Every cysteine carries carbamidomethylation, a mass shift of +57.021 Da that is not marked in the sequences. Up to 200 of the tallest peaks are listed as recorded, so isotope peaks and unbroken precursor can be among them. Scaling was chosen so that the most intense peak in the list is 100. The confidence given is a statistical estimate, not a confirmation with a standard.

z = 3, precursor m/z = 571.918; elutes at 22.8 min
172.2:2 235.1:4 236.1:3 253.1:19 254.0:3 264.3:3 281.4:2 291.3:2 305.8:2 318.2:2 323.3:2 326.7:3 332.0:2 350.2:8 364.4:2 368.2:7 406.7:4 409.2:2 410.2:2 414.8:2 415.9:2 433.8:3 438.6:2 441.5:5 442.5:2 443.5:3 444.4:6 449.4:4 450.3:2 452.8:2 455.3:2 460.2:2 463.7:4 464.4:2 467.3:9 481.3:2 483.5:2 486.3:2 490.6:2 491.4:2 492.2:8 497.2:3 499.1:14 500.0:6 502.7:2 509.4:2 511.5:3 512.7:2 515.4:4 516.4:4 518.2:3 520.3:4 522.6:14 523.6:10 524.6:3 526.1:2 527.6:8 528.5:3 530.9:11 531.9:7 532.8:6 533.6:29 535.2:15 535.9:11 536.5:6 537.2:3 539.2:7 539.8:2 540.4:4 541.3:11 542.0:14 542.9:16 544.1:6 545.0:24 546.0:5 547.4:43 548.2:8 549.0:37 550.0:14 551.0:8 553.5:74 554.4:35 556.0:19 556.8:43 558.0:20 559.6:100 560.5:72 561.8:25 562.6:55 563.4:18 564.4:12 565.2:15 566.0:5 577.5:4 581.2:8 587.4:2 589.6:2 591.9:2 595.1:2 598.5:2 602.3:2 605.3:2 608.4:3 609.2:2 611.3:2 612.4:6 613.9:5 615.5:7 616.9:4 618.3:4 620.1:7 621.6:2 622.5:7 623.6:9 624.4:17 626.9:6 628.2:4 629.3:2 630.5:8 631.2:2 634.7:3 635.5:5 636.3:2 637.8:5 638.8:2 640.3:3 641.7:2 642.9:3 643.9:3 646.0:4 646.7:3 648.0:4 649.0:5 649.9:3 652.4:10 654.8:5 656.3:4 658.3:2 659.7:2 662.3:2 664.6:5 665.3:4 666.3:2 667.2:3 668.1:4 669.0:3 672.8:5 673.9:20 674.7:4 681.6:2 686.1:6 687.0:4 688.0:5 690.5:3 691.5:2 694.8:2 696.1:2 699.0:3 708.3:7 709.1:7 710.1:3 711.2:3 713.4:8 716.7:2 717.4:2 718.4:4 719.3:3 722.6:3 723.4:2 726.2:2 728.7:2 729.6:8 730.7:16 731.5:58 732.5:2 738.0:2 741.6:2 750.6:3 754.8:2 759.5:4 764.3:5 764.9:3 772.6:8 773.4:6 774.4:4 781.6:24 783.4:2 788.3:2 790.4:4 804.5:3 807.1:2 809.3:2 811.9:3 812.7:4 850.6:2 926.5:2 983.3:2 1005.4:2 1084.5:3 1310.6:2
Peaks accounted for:
253.1  b2
444.4  y3
467.3  b4
522.6  b9-H2O^2
533.6  y13^3 or y9-H2O^2
542.9  y9^2
581.2  y4
624.4  y10^2
630.5  b5
652.4  y5
673.9  y11^2
731.5  y12^2
781.6  b13^2
1084.5  y9
Suggested sequence: DHDVYTGNCAHYQK(+6) (confident)
Elemental formula: C66[13C]6H102N22O25S | Monoisotopic mass: 1712.7308 Da | Backbone bonds with an ion: 8 of 13 | Residues whose order the peaks leave open: D1-H2, T6-C9, Y12-Q13

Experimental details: Organism: Mus musculus. Experimental condition: strain: TtT/GF; material: cultured cells; silac mix: vehicle (light) and TGFβ (heavy); fraction: fraction 13. Proteolysis: trypsin. Instrument for these spectra: LTQ Orbitrap. Expect fragment mass errors of up to 0.5 m/z.